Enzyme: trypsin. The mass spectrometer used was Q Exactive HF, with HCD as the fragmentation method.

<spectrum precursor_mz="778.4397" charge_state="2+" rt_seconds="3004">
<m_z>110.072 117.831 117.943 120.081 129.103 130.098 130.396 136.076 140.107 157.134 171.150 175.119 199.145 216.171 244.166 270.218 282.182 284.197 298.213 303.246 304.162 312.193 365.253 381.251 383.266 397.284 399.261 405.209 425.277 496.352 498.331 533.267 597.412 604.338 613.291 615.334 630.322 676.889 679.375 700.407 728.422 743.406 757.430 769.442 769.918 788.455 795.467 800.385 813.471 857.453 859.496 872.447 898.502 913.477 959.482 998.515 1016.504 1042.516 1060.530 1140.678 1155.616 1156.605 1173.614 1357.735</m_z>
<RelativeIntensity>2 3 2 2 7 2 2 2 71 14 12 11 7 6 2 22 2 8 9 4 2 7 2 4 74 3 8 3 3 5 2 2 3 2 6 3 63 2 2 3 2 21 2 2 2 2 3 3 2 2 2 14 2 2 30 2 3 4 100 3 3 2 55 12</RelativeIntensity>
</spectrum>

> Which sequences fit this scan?
VVK(prop)ITSEIPQTER 90%

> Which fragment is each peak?
a2 171.150, y1 175.119, b2 199.145, internal K(prop)I-CO 270.218, internal VK(prop) 284.197, internal K(prop)I 298.213, y2 304.162, b3-H2O 365.253, internal K(prop)IT-H2O 381.251, b3 383.266, internal VK(prop)I 397.284, internal K(prop)IT 399.261, y3 405.209, b4 496.352, internal VK(prop)IT 498.331, y4 533.267, y5-NH3 613.291, y5 630.322, y11++ 679.375, y6 743.406, b7-H2O 795.467, b7 813.471, y7 872.447, y8 959.482, y9-H2O 1042.516, y9 1060.530, y10 1173.614, y11 1357.735